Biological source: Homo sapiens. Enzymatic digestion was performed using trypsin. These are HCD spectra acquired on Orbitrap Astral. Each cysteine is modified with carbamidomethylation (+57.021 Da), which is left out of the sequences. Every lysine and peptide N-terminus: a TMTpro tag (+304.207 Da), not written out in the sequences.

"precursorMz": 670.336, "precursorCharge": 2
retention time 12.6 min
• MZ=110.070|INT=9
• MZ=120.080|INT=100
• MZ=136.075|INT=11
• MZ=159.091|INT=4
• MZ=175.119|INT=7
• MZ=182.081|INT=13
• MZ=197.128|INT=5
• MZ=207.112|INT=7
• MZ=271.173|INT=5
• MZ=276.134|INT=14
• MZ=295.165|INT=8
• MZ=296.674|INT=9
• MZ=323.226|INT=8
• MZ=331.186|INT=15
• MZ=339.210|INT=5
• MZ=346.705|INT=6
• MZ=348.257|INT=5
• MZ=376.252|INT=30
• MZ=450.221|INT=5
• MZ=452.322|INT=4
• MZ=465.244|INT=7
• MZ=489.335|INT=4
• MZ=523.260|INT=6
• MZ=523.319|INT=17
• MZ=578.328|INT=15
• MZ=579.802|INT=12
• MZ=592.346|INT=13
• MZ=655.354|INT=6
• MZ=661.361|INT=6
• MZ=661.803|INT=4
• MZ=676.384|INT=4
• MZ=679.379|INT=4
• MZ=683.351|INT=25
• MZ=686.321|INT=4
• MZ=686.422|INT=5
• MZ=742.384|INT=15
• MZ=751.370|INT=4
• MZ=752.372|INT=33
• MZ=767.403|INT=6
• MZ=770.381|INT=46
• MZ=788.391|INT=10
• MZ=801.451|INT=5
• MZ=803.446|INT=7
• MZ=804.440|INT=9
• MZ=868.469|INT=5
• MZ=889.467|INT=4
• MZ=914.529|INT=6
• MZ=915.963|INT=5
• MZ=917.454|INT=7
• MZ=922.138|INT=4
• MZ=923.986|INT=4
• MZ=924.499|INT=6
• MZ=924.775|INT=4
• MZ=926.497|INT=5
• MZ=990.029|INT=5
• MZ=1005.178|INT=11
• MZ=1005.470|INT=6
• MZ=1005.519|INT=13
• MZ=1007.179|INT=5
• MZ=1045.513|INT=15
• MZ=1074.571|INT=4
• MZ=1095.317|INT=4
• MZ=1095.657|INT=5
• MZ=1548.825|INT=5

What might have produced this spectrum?
AFSCFQYL (0.95)

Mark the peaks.
- 295.165: y2
- 376.252: b1
- 523.319: b2
- 770.381: b4
- 917.454: b5
- 1045.513: b6
- 592.346: b3-H2O
- 752.372: b4-H2O
- 348.257: a1
- 742.384: a4
- 276.134: FQ internal
- 120.080: imm(F)
- 136.075: imm(Y)

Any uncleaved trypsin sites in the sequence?
No site was missed.

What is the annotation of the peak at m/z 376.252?
Peak m/z 376.252 -> b1: the first residue (A), charge 1+.